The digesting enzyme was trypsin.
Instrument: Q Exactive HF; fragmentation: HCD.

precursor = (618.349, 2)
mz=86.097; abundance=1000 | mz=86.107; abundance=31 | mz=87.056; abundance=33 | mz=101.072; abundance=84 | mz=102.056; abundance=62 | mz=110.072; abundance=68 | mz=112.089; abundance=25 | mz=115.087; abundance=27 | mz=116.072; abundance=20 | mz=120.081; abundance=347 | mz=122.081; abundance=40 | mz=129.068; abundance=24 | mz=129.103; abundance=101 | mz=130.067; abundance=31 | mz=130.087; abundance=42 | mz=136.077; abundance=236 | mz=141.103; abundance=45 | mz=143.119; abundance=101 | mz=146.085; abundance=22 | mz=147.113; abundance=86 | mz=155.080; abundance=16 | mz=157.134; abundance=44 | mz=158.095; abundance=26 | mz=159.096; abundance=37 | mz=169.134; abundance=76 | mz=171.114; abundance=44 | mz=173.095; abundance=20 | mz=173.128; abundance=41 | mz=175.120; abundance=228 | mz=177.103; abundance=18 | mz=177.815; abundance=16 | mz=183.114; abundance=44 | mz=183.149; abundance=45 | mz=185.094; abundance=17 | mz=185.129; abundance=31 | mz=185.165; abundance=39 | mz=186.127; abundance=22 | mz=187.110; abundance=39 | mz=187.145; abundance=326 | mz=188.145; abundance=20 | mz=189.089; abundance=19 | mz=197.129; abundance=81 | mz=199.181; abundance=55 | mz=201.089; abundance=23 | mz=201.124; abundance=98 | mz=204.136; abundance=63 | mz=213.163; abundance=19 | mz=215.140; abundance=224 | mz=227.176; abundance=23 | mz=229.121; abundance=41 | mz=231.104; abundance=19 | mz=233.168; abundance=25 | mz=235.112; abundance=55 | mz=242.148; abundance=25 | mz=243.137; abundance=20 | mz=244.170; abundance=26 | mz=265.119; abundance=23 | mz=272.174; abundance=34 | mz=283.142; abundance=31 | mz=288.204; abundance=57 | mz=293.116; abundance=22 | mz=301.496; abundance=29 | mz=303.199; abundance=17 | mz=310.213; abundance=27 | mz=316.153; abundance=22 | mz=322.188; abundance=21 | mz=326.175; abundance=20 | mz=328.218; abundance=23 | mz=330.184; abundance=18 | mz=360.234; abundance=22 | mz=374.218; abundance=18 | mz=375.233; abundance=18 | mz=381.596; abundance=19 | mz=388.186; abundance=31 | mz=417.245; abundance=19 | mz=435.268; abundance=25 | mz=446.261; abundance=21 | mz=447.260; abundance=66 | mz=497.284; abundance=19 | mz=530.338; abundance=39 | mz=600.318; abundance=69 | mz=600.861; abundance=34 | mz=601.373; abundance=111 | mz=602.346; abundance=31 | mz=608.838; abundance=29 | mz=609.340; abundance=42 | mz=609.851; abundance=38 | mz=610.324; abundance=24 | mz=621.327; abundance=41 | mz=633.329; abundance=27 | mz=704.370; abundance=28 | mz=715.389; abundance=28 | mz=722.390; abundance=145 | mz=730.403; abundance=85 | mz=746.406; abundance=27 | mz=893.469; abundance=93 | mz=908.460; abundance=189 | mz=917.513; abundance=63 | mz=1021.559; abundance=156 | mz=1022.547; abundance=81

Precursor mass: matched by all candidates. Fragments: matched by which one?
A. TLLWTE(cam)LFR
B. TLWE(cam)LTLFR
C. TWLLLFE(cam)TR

Final answer: A, TLLWTE(cam)LFR.

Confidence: 90%
Fragment annotation: 86.097: Imm-L/I; 112.089: Imm-R-NH3; 120.081: Imm-F; 158.095: y1-NH3; 175.120: y1; 187.145: a2; 197.129: b2-H2O; 199.181: internal LL-CO; 215.140: b2; 227.176: internal LL; 310.213: b3-H2O; 322.188: y2; 328.218: b3; 435.268: y3; 609.340: prec-H2O 2+; 621.327: y4; 704.370: y5-H2O; 722.390: y5; 908.460: y6; 1021.559: y7